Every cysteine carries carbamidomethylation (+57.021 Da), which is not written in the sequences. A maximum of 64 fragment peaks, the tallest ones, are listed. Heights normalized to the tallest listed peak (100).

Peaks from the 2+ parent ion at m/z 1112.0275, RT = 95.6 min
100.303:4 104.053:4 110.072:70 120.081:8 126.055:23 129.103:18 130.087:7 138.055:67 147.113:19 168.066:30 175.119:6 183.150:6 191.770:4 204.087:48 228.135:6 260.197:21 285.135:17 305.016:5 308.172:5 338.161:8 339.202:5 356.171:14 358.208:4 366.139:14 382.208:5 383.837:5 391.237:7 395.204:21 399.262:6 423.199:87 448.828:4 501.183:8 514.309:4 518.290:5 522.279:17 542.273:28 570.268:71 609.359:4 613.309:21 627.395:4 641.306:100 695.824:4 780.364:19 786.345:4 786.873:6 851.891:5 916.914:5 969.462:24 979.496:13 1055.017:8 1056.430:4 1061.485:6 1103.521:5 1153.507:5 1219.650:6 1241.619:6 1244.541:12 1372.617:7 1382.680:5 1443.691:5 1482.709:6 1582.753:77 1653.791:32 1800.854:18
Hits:
* N[Deamidated]GIHFAPLQTFTDEEMMIK (99%)
Precursor error: +0.8 ppm; Matched intensity: 69%; Backbone bonds with an ion: 12 of 18; Protein match: Short/branched chain specific acyl-CoA dehydrogenase, mitochondrial (ACADSB, P45954); Protein's organism: Homo sapiens; Residues the ladder does not order: N1-I3, P7-L8, T10-D13
Fragment annotation:
y1	147.113
y2	260.197
y3	391.237
y4	522.279
y6	780.364
y11	1372.617
y13	1582.753
y14	1653.791
y15	1800.854
y16^2+	969.462
b4	423.199
b5	570.268
b6	641.306
b9	979.496
b13	1443.691
b14^2+	786.873
b16^2+	916.914
y1-H2O	129.103
y1-NH3	130.087
a4	395.204
a5	542.273
a6	613.309
precursor-NH3^2+	1103.521
int. HF	285.135
int. GIH	308.172
int. PLQ	339.202
int. HFA	356.171
imm M	104.053
imm H	110.072
imm F	120.081

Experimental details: Sample origin: Homo sapiens. Conditions of this sample: material: kidney tissue; method: LC-MS/MS, Q Exactive HF. MS2 fragmentation method: HCD.